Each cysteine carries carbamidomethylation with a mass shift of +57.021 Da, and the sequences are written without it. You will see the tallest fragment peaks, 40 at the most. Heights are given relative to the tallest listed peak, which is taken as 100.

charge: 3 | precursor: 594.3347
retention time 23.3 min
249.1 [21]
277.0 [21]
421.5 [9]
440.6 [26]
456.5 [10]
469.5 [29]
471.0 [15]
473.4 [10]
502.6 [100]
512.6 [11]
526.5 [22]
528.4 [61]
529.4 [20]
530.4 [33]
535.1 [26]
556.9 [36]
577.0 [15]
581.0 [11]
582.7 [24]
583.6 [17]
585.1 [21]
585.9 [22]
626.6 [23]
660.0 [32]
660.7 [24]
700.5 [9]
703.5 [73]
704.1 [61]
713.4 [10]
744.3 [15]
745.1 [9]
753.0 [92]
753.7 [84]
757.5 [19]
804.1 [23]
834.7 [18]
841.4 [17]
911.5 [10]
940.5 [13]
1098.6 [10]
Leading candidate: LYVSHIQVNQAPKQR
Confidence: 99%
Theoretical neutral mass: 1779.9744 Da
Error: +4.4 ppm
Intensity explained: 58%
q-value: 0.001
Measured neutral mass: 1779.982 Da
Fragment assignments: 528.4 is y4, 535.1 is y9^2, 660.0 is y11^2, 440.6 is y11^3, 703.5 is y12^2, 469.5 is y12^3, 753.0 is y13^2, 502.6 is y13^3, 834.7 is y14^2, 556.9 is y14^3, 277.0 is b2, 713.4 is b6, 804.1 is b14^2, 249.1 is a2, 421.5 is y7^2 or b7^2, 471.0 is y8^2 or b8^2, 841.4 is y7 or b7, 940.5 is y8 or b8, 529.4 is y4+i

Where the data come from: The sample material stems from Saccharomyces cerevisiae. Enzyme: trypsin. For these measurements the instrument was LTQ Orbitrap and fragmentation was done by CID. Fragment tolerance: 0.5 m/z.